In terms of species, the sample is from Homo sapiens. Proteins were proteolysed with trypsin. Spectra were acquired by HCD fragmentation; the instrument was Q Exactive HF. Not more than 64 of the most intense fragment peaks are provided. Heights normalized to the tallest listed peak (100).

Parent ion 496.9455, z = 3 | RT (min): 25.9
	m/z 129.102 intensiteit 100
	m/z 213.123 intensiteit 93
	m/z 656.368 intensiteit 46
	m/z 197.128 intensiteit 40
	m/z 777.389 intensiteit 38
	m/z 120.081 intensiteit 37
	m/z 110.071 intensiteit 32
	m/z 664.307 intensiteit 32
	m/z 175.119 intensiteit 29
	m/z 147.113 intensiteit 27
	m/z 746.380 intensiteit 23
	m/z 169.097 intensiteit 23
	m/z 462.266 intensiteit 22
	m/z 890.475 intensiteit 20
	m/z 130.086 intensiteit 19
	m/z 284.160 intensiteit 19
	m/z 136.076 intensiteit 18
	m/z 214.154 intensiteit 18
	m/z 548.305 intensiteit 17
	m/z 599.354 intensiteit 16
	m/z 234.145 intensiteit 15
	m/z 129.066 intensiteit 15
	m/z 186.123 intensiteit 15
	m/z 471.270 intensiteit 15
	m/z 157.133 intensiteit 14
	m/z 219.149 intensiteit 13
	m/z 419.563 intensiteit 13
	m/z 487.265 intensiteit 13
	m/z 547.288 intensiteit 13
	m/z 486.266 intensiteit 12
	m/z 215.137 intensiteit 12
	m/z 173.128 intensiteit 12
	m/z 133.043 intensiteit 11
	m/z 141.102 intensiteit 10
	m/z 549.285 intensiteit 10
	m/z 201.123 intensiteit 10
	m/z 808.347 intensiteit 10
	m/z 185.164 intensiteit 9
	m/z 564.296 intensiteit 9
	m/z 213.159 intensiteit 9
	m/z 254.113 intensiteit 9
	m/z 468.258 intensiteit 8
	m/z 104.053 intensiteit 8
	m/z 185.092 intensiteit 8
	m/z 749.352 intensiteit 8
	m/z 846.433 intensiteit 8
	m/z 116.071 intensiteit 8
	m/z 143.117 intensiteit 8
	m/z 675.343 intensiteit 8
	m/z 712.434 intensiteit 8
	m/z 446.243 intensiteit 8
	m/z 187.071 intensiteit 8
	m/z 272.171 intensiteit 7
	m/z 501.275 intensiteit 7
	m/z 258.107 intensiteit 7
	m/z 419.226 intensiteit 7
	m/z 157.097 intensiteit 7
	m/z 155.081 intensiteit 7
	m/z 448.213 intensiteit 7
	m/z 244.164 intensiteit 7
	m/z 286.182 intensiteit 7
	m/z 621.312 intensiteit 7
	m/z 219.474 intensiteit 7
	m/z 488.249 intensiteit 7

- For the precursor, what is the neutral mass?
  1487.815 Da, from (m/z − 1.00728) × 3.

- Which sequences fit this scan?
  GKVNSIIIDNC(cam)KK, probability 0.99

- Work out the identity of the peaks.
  {"y1-H2O": 129.102, "y6": 777.389, "y5": 664.307, "y1": 147.113, "b2-NH3": 169.097, "b9-NH3^2": 462.266, "y7": 890.475, "y1-NH3": 130.086, "b6": 599.354, "b2": 186.123, "b5": 486.266, "immonium C(cam)": 133.043, "y4": 549.285, "b5-H2O": 468.258, "b7": 712.434}

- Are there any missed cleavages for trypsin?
  2, after K2 and K12.

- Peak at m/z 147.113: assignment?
  mz=147.113; ion=y1; description=the last residue (K), charge 1+

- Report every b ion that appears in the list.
  b2, b5, b6 and b7.

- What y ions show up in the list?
  y1, y4, y5, y6 and y7.